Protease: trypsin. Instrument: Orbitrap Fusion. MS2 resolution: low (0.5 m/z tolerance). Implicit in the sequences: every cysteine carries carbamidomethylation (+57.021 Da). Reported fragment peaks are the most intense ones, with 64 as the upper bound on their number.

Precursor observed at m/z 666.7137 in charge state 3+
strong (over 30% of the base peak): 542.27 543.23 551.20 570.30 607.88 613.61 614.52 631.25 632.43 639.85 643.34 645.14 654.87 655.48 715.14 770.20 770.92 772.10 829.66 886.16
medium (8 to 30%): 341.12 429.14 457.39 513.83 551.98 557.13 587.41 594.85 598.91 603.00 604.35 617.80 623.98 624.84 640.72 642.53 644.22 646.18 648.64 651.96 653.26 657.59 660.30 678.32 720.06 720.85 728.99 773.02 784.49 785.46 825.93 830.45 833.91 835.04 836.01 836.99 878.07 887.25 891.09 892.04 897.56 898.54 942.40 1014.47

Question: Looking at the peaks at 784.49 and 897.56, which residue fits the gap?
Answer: The gap amounts to 113.07; the matching residue is leucine or isoleucine (L/I) at residue mass 113.08.

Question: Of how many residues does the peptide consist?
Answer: The peptide is 20 residues long.

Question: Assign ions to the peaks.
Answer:
m/z 542.27: y(6)
m/z 643.34: y(7) +T
m/z 1014.47: y(10) +QNE
m/z 551.20: y(11)++ +S
m/z 607.88: y(12)++ +L
m/z 715.14: y(14)++ +TI
m/z 570.30: b(6)
m/z 784.49: b(8) +TI
m/z 897.56: b(9) +L
m/z 613.61: b(12)++ +SQN
m/z 678.32: b(13)++ +E
m/z 728.99: b(14)++ +T
m/z 891.09: b(18)++
m/z 543.23: y(6) M+1
m/z 644.22: y(7) M+1

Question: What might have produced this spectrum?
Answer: GKITGITILSQNETPGLGAK
Posterior probability: 0.99